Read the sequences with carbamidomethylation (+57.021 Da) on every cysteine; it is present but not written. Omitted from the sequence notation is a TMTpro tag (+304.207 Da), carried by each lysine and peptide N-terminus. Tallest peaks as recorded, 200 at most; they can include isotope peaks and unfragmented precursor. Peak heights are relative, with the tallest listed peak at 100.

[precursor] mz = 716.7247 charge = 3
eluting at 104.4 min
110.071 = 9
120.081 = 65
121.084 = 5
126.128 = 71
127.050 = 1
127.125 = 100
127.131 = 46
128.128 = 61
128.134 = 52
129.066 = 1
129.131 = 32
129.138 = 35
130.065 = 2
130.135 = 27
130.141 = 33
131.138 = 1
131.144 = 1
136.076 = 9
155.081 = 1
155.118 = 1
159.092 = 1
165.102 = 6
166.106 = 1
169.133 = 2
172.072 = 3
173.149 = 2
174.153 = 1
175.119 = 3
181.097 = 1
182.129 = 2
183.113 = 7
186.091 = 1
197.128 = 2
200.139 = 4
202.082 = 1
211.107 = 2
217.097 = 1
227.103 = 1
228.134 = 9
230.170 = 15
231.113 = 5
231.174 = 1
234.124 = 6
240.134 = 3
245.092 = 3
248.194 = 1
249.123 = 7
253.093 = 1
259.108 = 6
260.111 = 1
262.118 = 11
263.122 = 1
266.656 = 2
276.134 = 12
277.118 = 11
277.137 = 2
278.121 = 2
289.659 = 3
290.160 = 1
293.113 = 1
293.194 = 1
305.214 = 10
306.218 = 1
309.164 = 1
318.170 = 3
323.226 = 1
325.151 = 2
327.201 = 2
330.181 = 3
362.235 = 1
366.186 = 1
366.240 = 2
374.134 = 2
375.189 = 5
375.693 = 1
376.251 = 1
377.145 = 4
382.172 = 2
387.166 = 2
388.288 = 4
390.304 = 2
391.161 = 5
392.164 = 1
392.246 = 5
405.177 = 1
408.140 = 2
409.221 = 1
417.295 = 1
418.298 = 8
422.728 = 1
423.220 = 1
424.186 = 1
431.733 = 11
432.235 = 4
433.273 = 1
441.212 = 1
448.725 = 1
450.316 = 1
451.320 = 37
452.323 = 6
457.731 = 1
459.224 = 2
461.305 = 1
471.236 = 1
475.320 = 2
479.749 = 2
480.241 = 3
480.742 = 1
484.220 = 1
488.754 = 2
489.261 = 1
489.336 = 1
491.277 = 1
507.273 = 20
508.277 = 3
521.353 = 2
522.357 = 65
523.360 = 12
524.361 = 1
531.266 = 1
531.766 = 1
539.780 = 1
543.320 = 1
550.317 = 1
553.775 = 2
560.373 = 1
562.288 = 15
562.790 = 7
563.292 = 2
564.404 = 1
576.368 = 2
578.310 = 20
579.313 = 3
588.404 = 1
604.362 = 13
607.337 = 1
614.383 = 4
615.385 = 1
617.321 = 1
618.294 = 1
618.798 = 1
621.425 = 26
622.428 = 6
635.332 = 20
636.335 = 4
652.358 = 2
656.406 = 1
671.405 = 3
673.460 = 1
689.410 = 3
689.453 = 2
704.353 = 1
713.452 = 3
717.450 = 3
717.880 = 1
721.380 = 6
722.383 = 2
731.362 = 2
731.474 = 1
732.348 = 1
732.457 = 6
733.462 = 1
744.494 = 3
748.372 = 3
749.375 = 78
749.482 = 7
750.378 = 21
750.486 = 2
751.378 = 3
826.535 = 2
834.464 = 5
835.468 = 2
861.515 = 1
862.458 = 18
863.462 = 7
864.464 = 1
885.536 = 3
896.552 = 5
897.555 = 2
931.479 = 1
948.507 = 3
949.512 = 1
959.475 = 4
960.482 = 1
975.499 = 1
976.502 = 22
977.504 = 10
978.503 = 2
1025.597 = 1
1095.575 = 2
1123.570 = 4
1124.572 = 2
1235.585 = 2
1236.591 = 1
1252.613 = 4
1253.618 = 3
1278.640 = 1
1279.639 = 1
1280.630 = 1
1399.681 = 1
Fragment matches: 451.320 = y1, 522.357 = y2, 621.425 = y3, 749.482 = y4, 896.552 = y5, 1025.597 = y6, 392.246 = b1, 507.273 = b2, 578.310 = b3, 635.332 = b4, 749.375 = b5, 862.458 = b6, 976.502 = b7, 1123.570 = b8, 1252.613 = b9, 1399.681 = b10, 731.474 = y4-H2O, 732.457 = y4-NH3, 617.321 = b4-H2O, 731.362 = b5-H2O, 732.348 = b5-NH3, 959.475 = b7-NH3, 1235.585 = b9-NH3, 550.317 = a3, 607.337 = a4, 721.380 = a5, 834.464 = a6, 948.507 = a7, 1095.575 = a8, 129.066 = internal-AG, 172.072 = internal-GN, 200.139 = internal-NL-CO, 228.134 = internal-NL, 234.124 = internal-NF-CO, 249.123 = internal-FE-CO, 259.108 = internal-FE-H2O, 262.118 = internal-NF, 276.134 = internal-FQ, 277.118 = internal-FE, 387.166 = internal-EFQ-H2O, 391.161 = internal-NFE, 405.177 = internal-EFQ, 424.186 = internal-FEF, 120.081 = immonium F, 305.214 = tag ion, 126.128 = tag reporter, 127.125 = tag reporter, 127.131 = tag reporter, 128.128 = tag reporter, 128.134 = tag reporter, 129.131 = tag reporter, 129.138 = tag reporter, 130.135 = tag reporter, 130.141 = tag reporter, 131.138 = tag reporter, 131.144 = tag reporter, 121.084 = immonium F isotope, 260.111 = internal-FE-H2O isotope, 263.122 = internal-NF isotope, 277.137 = internal-FQ isotope, 278.121 = internal-FE isotope, 306.218 = tag ion isotope, 392.164 = internal-NFE isotope, 452.323 = y1 isotope, 508.277 = b2 isotope, 523.360 = y2 isotope, 524.361 = y2 2nd isotope, 579.313 = b3 isotope, 622.428 = y3 isotope, 636.335 = b4 isotope, 722.383 = a5 isotope, 733.462 = y4-NH3 isotope, 750.378 = b5 isotope, 750.486 = y4 isotope, 751.378 = b5 2nd isotope, 835.468 = a6 isotope, 863.462 = b6 isotope, 864.464 = b6 2nd isotope, 897.555 = y5 isotope, 949.512 = a7 isotope, 960.482 = b7-NH3 isotope, 977.504 = b7 isotope, 978.503 = b7 2nd isotope, 1124.572 = b8 isotope, 1236.591 = b9-NH3 isotope, 1253.618 = b9 isotope
Best hit: SDAGNLNFEFQVAK
Confidence: almost certain, 99%
Also possible: -
Modifications: only the fixed ones; Calculated monoisotopic mass: 2147.1508 Da; Backbone bonds with an ion: 13 of 13; Protein match: E3 SUMO-protein ligase RanBP2 (RANBP2, P49792); Position in protein: 1337-1350; Taxon: Homo sapiens; Stretches of unproven order: none

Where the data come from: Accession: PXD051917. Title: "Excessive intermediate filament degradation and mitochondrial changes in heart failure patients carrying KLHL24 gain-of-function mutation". The sample derives from Homo sapiens. Digestion protease: trypsin. Instrument = Orbitrap Exploris 480; fragmentation = HCD.